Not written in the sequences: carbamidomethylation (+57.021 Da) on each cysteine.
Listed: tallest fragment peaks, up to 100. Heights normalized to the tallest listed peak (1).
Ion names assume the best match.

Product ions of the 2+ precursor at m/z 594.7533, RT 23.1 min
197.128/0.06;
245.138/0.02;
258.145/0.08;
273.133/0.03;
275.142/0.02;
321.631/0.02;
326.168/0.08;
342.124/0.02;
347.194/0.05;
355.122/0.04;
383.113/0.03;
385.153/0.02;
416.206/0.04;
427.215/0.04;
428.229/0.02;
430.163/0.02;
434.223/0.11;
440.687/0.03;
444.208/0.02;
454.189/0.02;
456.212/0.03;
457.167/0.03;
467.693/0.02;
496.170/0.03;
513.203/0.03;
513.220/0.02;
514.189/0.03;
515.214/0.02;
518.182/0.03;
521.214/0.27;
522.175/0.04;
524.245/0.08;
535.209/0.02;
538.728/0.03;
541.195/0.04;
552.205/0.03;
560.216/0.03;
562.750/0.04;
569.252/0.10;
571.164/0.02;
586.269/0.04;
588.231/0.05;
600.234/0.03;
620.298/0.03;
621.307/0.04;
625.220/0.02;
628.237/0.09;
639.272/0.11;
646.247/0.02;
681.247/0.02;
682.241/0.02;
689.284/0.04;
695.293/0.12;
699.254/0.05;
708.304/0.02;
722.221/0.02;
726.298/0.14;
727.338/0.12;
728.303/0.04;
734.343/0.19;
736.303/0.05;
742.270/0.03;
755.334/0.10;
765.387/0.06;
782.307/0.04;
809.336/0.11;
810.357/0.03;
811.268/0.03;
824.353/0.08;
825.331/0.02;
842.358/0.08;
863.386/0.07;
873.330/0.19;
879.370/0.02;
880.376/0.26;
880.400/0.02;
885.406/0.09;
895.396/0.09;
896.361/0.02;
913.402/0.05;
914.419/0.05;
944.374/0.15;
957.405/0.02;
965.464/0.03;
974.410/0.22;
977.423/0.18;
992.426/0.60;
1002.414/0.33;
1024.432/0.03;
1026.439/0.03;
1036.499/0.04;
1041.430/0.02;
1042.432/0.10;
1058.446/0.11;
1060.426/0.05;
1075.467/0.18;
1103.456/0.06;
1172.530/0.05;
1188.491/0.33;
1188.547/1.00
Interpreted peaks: 521.21 (y_9^2+), 524.25 (y_4), 562.75 (precursor-64^2+), 639.27 (y_5), 708.30 (y_6-18), 726.30 (y_6), 736.30 (b_7), 809.34 (y_7-64), 873.33 (y_7), 880.38 (y_8-64), 944.37 (y_8), 977.42 (y_9-64), 1041.43 (y_9), 1188.49 (precursor)
What it could be:
1) FPAM(+15.99)SDAYDR	0.90
Elemental formula: C51H73N13O18S; Theoretical neutral mass: 1187.4917 Da; Precursor neutral mass: 1187.492 Da; Order not shown by the fragments: Y8-R10

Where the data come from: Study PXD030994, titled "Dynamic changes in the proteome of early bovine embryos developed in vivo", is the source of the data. Sample from Bos taurus. Embryo pools lysed, reduced, alkylated and Trypsin/LysC digested with PreOmics iST kit; one embryo-equivalent (~300 ng) on Aurora C18 nanoLC column, 120 min gradient, timsTOF Pro DDA-PASEF; spectral counting quantification. Digestion was done with trypsin. Spectra from timsTOF Pro.